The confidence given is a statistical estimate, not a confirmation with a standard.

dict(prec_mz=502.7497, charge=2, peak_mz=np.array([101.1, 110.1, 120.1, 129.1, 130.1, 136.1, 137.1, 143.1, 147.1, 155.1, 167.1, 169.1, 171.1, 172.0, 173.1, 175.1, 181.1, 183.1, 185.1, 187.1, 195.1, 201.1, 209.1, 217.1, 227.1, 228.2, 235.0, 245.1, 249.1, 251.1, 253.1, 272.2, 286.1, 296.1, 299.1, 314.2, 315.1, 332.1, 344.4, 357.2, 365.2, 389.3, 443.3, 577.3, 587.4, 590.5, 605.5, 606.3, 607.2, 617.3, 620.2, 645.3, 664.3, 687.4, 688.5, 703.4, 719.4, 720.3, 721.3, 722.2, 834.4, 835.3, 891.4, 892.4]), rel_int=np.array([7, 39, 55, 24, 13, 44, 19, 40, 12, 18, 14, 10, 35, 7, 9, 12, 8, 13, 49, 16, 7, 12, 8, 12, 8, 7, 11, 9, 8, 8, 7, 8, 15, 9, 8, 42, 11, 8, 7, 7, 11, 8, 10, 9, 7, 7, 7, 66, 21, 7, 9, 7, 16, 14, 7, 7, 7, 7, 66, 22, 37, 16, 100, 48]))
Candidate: LGLDYEER[+10.0083]
Confidence: firm, 99%
Molecular formula: C37[13C]6H67N7[15N]4O16
Theoretical neutral mass: 1003.4850 Da
Neutral mass: 1003.485 Da
Order taken from the database: none
Annotated peaks: 136.1 (Y immonium) | 143.1 (a2) | 167.1 (y1-H2O) | 171.1 (b2) | 185.1 (y1) | 296.1 (y2-H2O) | 314.2 (y2) | 443.3 (y3) | 606.3 (y4) | 607.2 (y4+i) | 703.4 (y5-H2O) | 721.3 (y5) | 722.2 (y5+i) | 834.4 (y6) | 835.3 (y6+i) | 891.4 (y7) | 892.4 (y7+i)

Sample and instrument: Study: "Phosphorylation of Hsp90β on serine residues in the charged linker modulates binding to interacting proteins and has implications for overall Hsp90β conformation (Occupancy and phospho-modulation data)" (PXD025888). The sample was obtained from Homo sapiens. Instrument of acquisition: Orbitrap Fusion. MS2 resolution: low (0.5 m/z tolerance).